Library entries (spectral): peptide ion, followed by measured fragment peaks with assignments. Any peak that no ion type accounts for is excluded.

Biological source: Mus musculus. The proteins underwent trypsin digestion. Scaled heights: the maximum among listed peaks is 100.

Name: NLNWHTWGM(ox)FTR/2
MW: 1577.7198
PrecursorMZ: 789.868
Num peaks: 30
110.072 40 imm(H)
120.081 15 imm(F)
159.091 20 imm(W)
175.119 31 y1
200.139 63 a2
211.107 8 b2-NH3
228.134 100 b2
342.177 42 b3
494.245 10 y8-CH4SO++
517.235 19 y8-H2O++
526.241 12 y8++
528.255 16 b4
563.294 23 y5-CH4SO
627.291 23 y5
637.320 13 a5
644.302 11 y10-CH4SO++
665.313 11 b5
676.302 12 y10++
749.366 63 y6-CH4SO
757.868 22 prec-CH4SO++
758.370 34 prec-CH4SO++ 13C
813.372 24 y6
850.419 68 y7-CH4SO
914.413 43 y7
987.479 68 y8-CH4SO
1051.475 33 y8
1173.561 22 y9-CH4SO
1237.561 9 y9
1287.598 14 y10-CH4SO
1288.599 16 y10-CH4SO 13C
Confidence in the match: high, 99%

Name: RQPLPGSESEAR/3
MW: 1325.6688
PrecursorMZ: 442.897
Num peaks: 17
101.071 7 imm(Q)
102.055 17 imm(E)
175.119 35 y1
191.613 12 b3++
246.155 18 y2
285.167 100 b2
407.690 8 y8-H2O++
416.691 12 y8++
462.229 18 y4
467.308 27 a4
495.303 46 b4
591.273 10 y5
649.374 12 b6
678.302 12 y6
735.325 30 y7
814.366 14 y8-H2O
832.376 45 y8
Confidence in the match: high, 99%

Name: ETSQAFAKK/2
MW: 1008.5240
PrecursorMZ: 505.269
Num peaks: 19
101.072 5 imm(Q)
102.055 17 a1
120.081 100 imm(F)
129.102 51 y1-H2O
130.086 9 y1-NH3
147.113 15 y1
203.102 18 a2
213.087 12 b2-H2O
231.097 15 b2
275.207 6 y2
317.145 5 int TSQ
346.245 5 y3
440.748 6 y8++
493.311 8 y4
496.264 12 prec-H2O++
564.352 18 y5
675.385 5 y6-NH3
692.413 5 y6
779.438 13 y7
Confidence in the match: high, 99%

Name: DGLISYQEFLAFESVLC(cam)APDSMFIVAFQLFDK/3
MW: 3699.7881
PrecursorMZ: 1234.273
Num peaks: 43
120.081 48 imm(F)
129.102 9 y1-H2O
133.043 10 imm(C(cam))
136.076 9 imm(Y)
147.112 15 y1
213.086 14 int PD
219.112 12 int AF
232.075 10 int C(cam)A
258.143 15 a3
262.140 20 y2
274.122 10 int LC(cam)
277.117 15 int EF
282.107 13 int PDS-H2O
286.140 100 b3
300.117 31 int PDS
347.173 10 int AFQ
399.222 29 b4
409.208 32 y3
431.161 10 int PDSM
486.256 9 b5
522.292 28 y4
578.225 20 int PDSMF
631.298 10 b6-H2O
633.325 13 y5-NH3
650.354 29 y5
777.373 10 b7
797.419 47 y6
868.453 73 y7
906.416 14 b8
967.523 54 y8
1035.476 14 b9-H2O
1053.490 22 b9
1080.613 31 y9
1166.566 21 b10
1227.678 35 y10
1237.611 30 b11
1358.723 9 y11
1384.664 12 b12
1445.743 14 y12
1513.719 9 b13
1657.826 66 y14
1658.824 79 y14 13C
1728.861 14 y15
Confidence in the match: high, 99%

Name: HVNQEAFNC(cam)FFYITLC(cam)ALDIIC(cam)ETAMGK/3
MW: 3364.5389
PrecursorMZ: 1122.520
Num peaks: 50
110.071 11 imm(H)
120.081 100 imm(F)
129.102 17 y1-H2O
133.043 16 imm(C(cam))
136.076 56 imm(Y)
147.112 10 y1
186.123 10 y2-H2O
187.144 10 int IT-CO
204.134 47 y2
215.138 13 int IT
232.075 13 int C(cam)A
237.133 8 b2
274.121 7 int LC(cam)
283.143 8 int FY-CO
311.137 8 int FY
335.174 37 y3
345.157 16 int LC(cam)A
360.191 33 int YIT-H2O
378.201 8 int YIT
406.211 31 y4
460.184 25 int C(cam)ALD
479.230 15 b4
507.260 37 y5
550.731 43 b9++
608.277 21 b5
624.262 22 b10++
636.301 21 y6
679.315 28 b6
689.288 12 b11-NH3++
697.799 30 b11++
779.329 24 b12++
796.332 66 y7
826.383 29 b7
835.881 11 b13++
877.393 16 b14-H2O++
886.395 13 b14++
909.414 51 y8
940.422 24 b8
1022.501 32 y9
1100.456 31 b9
1137.526 54 y10
1247.526 43 b10
1250.609 38 y11
1321.646 35 y12
1377.571 7 b11-NH3
1394.593 64 b11
1481.681 47 y13
1557.660 30 b12
1670.740 22 b13
1695.811 15 y15
Confidence in the match: high, 99%

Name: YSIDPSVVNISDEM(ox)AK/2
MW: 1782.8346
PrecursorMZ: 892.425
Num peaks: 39
129.102 26 y1-H2O
136.076 92 imm(Y)
147.113 16 y1
157.097 11 int PS-CO
167.082 11 int PS-H2O
185.092 31 int PS
201.123 21 y2-NH3
223.108 68 a2
229.119 11 int ID
233.093 19 b2-H2O
251.102 100 b2
266.149 27 int PSV-H2O
282.108 22 int DPS-H2O
284.161 30 int PSV
300.121 17 int DPS
316.150 48 int SID
346.177 38 b3-H2O
365.187 11 y3
383.231 21 int PSVV
479.210 46 b4
494.225 21 y4
497.273 12 int PSVVN
609.258 11 y5
632.289 28 y6-CH4SO
653.323 44 y12++
696.286 70 y6
745.375 15 y7-CH4SO
809.374 21 y7
859.410 37 y8-CH4SO
923.414 63 y8
958.483 43 y9-CH4SO
1022.482 82 y9
1121.566 18 y10
1144.590 12 y11-CH4SO
1208.573 53 y11
1241.631 70 y12-CH4SO
1305.635 81 y12
1356.669 13 y13-CH4SO
1420.677 19 y13
Confidence in the match: high, 99%